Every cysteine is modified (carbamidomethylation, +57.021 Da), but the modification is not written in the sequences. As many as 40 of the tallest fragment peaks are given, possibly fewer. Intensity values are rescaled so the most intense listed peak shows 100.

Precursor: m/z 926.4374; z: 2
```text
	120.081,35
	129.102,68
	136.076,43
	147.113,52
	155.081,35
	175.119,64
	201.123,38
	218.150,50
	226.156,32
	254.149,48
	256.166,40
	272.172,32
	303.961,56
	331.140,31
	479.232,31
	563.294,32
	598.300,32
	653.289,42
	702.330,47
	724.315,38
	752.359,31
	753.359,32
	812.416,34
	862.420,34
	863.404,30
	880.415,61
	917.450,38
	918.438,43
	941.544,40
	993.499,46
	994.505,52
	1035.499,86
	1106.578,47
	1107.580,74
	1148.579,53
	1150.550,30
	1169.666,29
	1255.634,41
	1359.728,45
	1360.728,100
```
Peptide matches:
- DGDSVMVLPTIPEEEAK + a sodium ion in place of a proton (+21.982 Da) (site open), probability 40%
Measured neutral mass: 1850.860 Da
Assignments:
147.113: y1
218.150: y2
724.315: y6
1035.499: y9
1148.579: y10
129.102: y1-H2O
201.123: y2-NH3

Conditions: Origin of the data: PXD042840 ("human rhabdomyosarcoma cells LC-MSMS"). Sampled organism(s): Homo sapiens. Recorded for this sample: strain: RD cell line; EV-A71 strain H; material: cells; medium: DMEM with 2% FBS; treatment: EV-A71 infection + Pien Tze Huang; dose: 20 µg/mL Pien Tze Huang; MOI 0.01; time: 24 h. The sample was digested using trypsin. Acquisition: HCD on Q Exactive HF.